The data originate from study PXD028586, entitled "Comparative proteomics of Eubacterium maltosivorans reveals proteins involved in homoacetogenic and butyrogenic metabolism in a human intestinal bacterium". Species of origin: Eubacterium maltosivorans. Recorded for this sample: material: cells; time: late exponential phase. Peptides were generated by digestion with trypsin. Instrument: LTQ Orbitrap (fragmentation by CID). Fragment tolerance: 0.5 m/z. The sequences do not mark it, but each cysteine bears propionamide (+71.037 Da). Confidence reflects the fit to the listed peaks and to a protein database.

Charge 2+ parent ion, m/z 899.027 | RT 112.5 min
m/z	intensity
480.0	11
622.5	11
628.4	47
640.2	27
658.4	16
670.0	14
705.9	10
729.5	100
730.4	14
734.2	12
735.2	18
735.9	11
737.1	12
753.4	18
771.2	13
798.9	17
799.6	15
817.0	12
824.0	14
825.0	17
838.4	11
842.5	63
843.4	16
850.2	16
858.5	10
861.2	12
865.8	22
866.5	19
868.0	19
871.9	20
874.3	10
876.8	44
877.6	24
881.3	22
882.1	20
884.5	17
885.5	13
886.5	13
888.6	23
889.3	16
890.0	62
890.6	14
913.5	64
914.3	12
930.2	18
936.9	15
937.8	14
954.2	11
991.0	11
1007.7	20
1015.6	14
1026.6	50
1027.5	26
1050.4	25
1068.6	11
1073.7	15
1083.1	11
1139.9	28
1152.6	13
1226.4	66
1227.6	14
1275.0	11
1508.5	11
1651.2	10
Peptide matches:
1. SLGEALSILALTPNKAAK (confidence 0.99)
Matched intensity: 50% | Bonds covered: 9 of 17 | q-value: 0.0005 | Order taken from the database: S1-L2, G3-E4, A5-L6, P13-K18
Peaks accounted for: 628.4 -> y6, 729.5 -> y7, 842.5 -> y8, 913.5 -> y9, 1026.6 -> y10, 1139.9 -> y11, 1226.4 -> y12, 705.9 -> y14²⁺, 798.9 -> y16²⁺, 658.4 -> b7, 884.5 -> b9, 1068.6 -> b11, 640.2 -> b7-H2O, 753.4 -> b8-H2O, 890.0 -> p-H2O²⁺, 730.4 -> y7 M+1, 843.4 -> y8 M+1, 885.5 -> b9 M+1, 914.3 -> y9 M+1, 1027.5 -> y10 M+1